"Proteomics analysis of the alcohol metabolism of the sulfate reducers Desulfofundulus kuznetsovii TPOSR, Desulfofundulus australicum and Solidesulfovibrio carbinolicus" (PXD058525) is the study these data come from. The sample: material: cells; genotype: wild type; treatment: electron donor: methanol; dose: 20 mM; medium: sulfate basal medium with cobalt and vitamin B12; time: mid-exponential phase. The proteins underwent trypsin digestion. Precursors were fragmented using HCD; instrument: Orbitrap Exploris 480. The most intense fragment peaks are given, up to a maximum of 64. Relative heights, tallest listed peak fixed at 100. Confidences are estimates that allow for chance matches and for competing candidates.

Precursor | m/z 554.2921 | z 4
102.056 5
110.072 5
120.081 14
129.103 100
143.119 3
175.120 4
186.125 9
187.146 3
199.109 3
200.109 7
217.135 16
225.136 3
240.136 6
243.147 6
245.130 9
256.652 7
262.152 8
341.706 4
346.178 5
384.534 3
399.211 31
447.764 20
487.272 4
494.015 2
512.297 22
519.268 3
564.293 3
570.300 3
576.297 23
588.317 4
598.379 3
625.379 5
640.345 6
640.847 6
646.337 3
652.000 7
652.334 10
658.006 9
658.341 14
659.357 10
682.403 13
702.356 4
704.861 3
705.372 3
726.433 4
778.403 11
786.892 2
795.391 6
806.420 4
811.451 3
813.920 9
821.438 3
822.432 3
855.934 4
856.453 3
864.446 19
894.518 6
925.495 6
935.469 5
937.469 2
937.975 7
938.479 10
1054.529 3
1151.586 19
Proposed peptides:
#1 GGKPFTAFEKPENEGLIHSR: 99%
PTMs: none
Explained intensity: 63%
Backbone bonds with an ion: 17 of 19
Stretches of unproven order: G1-K3
Identified fragments:
102.056 5 immonium E
110.072 5 immonium H
120.081 14 immonium F
129.103 100 none
143.119 3 none
175.120 4 y1
186.125 9 internal-GK
187.146 3 none
199.109 3 none
200.109 7 y3(2+)
217.135 16 none
225.136 3 b3-18
240.136 6 none
243.147 6 b3
245.130 9 y2-17
256.652 7 y4(2+)
262.152 8 y2
341.706 4 y6(2+)
346.178 5 internal-PFT
384.534 3 y10(3+)
399.211 31 y3
447.764 20 none
487.272 4 b5
494.015 2 none
512.297 22 y4
519.268 3 y13(3+)
564.293 3 none
570.300 3 b6-18
576.297 23 y10(2+)
588.317 4 b6
598.379 3 none
625.379 5 y5
640.345 6 y11(2+)
640.847 6 y11(2+) M+1
646.337 3 none
652.000 7 none
652.334 10 none
658.006 9 y17(3+)
658.341 14 y17(3+) M+1
659.357 10 b7
682.403 13 y6
702.356 4 b13(2+)
704.861 3 y12(2+)
705.372 3 none
726.433 4 none
778.403 11 y13(2+)
786.892 2 none
795.391 6 b15(2+)
806.420 4 b8
811.451 3 y7
813.920 9 y14(2+)
821.438 3 none
822.432 3 none
855.934 4 y15-17(2+)
856.453 3 none
864.446 19 y15(2+)
894.518 6 none
925.495 6 y8
935.469 5 b9
937.469 2 none
937.975 7 y16(2+)
938.479 10 y16(2+) M+1
1054.529 3 y9
1151.586 19 y10